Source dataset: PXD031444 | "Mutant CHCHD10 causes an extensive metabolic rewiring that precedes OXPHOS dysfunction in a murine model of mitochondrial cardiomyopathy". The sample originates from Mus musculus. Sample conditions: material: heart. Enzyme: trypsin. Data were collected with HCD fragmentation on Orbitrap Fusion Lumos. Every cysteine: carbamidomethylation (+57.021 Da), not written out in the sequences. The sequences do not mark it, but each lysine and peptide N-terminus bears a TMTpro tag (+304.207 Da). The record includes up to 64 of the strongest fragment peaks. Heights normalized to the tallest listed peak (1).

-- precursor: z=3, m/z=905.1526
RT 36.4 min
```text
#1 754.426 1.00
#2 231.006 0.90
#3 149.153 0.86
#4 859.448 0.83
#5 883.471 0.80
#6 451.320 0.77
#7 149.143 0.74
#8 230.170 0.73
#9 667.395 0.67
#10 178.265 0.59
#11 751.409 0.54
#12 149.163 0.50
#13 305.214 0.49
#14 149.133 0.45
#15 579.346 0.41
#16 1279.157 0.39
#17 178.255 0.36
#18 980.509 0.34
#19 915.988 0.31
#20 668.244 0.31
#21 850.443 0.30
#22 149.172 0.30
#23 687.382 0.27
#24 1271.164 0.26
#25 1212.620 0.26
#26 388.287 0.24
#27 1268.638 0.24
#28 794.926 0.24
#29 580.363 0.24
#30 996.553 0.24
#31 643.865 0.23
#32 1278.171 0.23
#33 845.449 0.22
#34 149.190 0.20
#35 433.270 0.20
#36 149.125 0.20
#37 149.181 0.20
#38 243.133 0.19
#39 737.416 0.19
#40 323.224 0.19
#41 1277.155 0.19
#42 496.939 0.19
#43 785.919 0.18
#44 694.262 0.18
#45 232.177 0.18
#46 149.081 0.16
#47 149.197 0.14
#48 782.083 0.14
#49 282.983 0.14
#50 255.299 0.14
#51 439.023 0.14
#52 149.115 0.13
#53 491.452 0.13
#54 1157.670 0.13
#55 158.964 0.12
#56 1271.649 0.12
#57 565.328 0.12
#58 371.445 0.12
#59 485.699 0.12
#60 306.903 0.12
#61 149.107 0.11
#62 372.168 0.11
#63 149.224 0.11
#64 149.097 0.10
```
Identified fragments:
intact tag 305.214
b1 433.270
y1 451.320
b4^2 579.346
y2 580.363
b5^2 643.865
y3 667.395
b6^2 687.382
b7^2 751.409
y4 754.426
b8-H2O^2 785.919
b8^2 794.926
b9-H2O^2 850.443
b9^2 859.448
y5 883.471
b10^2 915.988
b11^2 980.509
y6 996.553
b4 1157.670
y8 1212.620
Best hit: QKYEESQSELESSQ(deam)K 0.99
Modifications: deamidation on Q14 | Intensity explained: 42% | Cleavages seen: 12 of 14 | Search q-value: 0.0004 | Residues the ladder does not order: K2-E4